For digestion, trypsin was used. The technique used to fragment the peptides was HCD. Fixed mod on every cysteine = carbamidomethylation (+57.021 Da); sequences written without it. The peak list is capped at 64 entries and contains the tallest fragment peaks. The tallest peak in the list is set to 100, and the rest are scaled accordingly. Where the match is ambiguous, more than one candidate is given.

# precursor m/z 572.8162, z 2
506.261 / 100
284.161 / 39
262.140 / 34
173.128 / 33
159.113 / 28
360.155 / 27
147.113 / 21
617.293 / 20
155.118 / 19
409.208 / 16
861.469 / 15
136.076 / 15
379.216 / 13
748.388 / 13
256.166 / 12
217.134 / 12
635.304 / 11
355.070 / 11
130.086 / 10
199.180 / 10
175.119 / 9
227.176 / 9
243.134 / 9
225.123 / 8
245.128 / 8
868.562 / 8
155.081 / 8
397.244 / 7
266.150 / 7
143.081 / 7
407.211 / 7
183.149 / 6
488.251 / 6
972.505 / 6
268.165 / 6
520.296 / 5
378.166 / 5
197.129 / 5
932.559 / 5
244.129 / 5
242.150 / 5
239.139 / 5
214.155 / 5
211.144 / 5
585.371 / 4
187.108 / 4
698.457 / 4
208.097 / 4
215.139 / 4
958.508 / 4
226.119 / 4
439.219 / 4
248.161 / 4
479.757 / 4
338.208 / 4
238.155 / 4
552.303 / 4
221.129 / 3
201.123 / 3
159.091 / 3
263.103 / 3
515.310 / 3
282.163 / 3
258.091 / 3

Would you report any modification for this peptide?
Yes, record acetylation on the N-terminus.

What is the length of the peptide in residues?
Number of residues: 9.

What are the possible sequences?
(ac)-LQLLEPFDK
Confidence: almost certain, 99%
Next best: nothing close

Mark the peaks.
130.086 (y1-NH3+); 147.113 (y1+); 199.180 (int(LL-CO)); 214.155 (int(QL-CO)); 215.139 (int(LE-CO)); 217.134 (int(PF-CO)); 225.123 (int(LE-H2O)); 227.176 (int(LL)); 242.150 (int(QL)); 243.134 (int(LE)); 244.129 (y2-H2O+); 245.128 (int(PF)); 256.166 (a2+); 262.140 (y2+); 263.103 (int(FD)); 266.150 (b2-H2O+); 284.161 (b2+); 360.155 (int(PFD)); 397.244 (b3+); 409.208 (y3+); 488.251 (y4-H2O+); 506.261 (y4+); 617.293 (y5-H2O+); 635.304 (y5+); 748.388 (y6+); 861.469 (y7+); 972.505 (y8-NH3+)

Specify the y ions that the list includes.
y1, y2, y3, y4, y5, y6 and y7.

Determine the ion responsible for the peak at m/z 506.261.
Ion y4+ is the peak at m/z 506.261: the last 4 residues (PFDK), charge 1+.

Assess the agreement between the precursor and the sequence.
The calculated m/z is 572.8161, so the error is +0.2 ppm.